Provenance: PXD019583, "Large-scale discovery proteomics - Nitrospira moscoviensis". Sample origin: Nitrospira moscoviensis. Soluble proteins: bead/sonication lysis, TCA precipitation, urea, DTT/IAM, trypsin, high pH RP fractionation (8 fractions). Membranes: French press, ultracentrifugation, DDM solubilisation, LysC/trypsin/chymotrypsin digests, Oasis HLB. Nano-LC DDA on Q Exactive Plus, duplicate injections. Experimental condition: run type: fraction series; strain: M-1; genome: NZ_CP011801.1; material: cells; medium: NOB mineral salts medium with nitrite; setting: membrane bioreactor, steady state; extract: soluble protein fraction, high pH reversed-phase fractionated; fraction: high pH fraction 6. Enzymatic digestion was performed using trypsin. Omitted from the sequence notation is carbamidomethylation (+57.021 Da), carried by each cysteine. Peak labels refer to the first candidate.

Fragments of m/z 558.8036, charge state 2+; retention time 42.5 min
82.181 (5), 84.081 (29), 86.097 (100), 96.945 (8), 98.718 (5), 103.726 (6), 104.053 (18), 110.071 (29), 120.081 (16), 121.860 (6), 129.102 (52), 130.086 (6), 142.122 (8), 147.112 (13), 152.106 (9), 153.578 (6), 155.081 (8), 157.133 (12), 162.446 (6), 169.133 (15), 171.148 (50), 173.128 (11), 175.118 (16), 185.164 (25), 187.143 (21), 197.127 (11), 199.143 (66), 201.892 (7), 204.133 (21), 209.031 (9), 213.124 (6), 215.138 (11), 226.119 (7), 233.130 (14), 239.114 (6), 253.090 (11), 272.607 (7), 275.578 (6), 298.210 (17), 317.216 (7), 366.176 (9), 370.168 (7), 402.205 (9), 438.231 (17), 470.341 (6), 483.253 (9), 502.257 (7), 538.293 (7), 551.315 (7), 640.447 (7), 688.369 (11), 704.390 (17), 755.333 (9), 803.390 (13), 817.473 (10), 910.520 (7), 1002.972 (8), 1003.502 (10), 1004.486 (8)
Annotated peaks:
* 84.081 = K-NH3 immonium
* 86.097 = L/I immonium
* 110.071 = H immonium
* 120.081 = F immonium
* 129.102 = y1-H2O
* 130.086 = y1-NH3
* 147.112 = y1
* 187.143 = a2
* 197.127 = b2-H2O
* 204.133 = y2
* 215.138 = b2
* 366.176 = internal DHI
* 402.205 = y7++
* 438.231 = y4
* 502.257 = y9++
* 551.315 = y5
* 688.369 = y6
* 803.390 = y7
* 1003.502 = y9
Best hit: LTVDHIFSGK
P(correct): 0.99
Modified residues: none
Monoisotopic mass: 1115.5975 Da
Precursor error: -4.4 ppm
Explained intensity: 45%
Bonds covered: 8 of 9
Source protein: M23ase beta-sheet core domain-containing protein (NITMOv2_3548, A0A0K2GG63)
Taxon: Nitrospira moscoviensis
Neutral mass: 1115.593 Da
Stretches of unproven order: F7-S8
Likely also present: VVVIGATGTIGK, charge 2, m/z 557.84; its peaks: b2 199.143, b3 298.210, y3 317.216, y8 704.390, y9 817.473